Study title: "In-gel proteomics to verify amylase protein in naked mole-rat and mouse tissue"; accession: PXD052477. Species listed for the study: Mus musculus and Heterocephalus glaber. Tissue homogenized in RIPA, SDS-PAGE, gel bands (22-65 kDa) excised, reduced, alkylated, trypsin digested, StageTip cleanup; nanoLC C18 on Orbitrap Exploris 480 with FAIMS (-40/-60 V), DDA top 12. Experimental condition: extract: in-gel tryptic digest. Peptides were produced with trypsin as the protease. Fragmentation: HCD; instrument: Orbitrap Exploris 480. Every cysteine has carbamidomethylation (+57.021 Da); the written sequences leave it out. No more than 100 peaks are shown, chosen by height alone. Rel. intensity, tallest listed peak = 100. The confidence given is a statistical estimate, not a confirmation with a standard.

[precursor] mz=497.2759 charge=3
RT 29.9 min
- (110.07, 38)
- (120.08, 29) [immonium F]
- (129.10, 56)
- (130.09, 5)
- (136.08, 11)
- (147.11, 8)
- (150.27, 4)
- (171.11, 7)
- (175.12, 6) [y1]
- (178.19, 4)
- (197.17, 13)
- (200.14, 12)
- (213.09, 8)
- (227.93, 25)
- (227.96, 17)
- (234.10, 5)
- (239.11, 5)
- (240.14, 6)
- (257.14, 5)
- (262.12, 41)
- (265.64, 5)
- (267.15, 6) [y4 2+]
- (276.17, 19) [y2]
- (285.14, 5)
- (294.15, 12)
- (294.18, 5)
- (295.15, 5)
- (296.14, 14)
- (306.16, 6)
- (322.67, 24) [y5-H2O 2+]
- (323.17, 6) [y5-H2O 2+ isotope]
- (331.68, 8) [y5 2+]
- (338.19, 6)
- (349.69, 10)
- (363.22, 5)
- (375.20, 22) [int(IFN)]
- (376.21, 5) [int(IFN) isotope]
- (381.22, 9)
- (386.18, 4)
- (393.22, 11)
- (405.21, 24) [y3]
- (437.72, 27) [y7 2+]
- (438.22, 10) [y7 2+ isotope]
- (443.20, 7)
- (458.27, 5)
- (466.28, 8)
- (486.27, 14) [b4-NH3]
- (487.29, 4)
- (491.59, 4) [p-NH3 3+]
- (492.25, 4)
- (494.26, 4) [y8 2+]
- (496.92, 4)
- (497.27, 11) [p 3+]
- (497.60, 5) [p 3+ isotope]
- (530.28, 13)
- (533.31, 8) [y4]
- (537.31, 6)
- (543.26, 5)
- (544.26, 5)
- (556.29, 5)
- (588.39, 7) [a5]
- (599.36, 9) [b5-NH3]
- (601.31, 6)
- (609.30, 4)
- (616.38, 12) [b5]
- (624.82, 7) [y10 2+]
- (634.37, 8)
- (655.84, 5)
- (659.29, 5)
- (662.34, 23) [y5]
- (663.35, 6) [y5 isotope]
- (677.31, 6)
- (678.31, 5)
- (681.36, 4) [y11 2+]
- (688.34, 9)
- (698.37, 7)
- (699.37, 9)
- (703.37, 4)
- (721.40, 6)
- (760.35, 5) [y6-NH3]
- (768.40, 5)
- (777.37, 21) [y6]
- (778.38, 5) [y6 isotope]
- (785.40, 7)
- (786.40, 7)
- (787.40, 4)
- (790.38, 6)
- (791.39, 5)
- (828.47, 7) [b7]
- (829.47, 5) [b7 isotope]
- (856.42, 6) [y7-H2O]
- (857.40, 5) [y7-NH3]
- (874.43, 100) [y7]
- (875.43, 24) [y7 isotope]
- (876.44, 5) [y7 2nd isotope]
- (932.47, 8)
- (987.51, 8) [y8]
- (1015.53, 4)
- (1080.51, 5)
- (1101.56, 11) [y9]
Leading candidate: KIFNIPDEKETR
Posterior probability: 90%
Modified residues: none
Theoretical neutral mass: 1488.7936 Da
Precursor error: +8.2 ppm
Backbone bonds with an ion: 11 of 11
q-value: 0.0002
Precursor neutral mass: 1488.806 Da
Order not shown by the fragments: none